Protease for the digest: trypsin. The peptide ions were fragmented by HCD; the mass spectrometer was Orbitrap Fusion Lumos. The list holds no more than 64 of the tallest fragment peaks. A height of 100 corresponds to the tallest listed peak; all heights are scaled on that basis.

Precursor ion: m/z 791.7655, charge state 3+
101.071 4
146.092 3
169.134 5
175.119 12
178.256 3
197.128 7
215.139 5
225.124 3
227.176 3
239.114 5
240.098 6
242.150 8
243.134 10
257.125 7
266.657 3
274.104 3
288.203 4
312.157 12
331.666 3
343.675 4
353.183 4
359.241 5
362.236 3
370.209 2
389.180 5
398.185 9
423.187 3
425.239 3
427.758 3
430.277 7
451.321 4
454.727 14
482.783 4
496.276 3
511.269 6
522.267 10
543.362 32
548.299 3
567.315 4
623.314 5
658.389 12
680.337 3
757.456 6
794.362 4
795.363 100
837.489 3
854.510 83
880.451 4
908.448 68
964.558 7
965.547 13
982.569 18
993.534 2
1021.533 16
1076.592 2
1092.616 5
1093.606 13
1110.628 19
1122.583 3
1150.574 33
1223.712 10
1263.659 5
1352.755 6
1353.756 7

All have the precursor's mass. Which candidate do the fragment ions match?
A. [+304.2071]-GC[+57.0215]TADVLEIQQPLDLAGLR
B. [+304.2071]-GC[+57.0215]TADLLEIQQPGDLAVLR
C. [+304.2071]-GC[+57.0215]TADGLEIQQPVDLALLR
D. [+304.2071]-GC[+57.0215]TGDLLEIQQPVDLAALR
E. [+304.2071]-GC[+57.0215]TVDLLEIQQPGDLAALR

Result: D, [+304.2071]-GC[+57.0215]TGDLLEIQQPVDLAALR.

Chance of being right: 0.99
Fragment ions:
m/z 175.119: y1
m/z 288.203: y2
m/z 359.241: y3
m/z 430.277: y4
m/z 543.362: y5
m/z 658.389: y6
m/z 757.456: y7
m/z 854.510: y8
m/z 427.758: y8^2+
m/z 982.569: y9
m/z 1110.628: y10
m/z 1223.712: y11
m/z 1352.755: y12
m/z 362.236: b1
m/z 522.267: b2
m/z 623.314: b3
m/z 680.337: b4
m/z 795.363: b5
m/z 908.448: b6
m/z 1021.533: b7
m/z 1150.574: b8
m/z 1263.659: b9
m/z 837.489: y8-NH3
m/z 964.558: y9-H2O
m/z 965.547: y9-NH3
m/z 482.783: y9-H2O^2+
m/z 1092.616: y10-H2O
m/z 1093.606: y10-NH3
m/z 880.451: a6
m/z 993.534: a7
m/z 1122.583: a8
m/z 169.134: internal PV-CO
m/z 197.128: internal PV
m/z 215.139: internal LE-CO
m/z 225.124: internal LE-H2O
m/z 227.176: internal LL
m/z 242.150: internal IQ
m/z 243.134: internal LE
m/z 257.125: internal QQ
m/z 274.104: internal TGD
m/z 312.157: internal PVD
m/z 370.209: internal IQQ
m/z 425.239: internal PVDL
m/z 496.276: internal PVDLA
m/z 567.315: internal PVDLAA
m/z 101.071: imm Q
m/z 1353.756: y12 M+1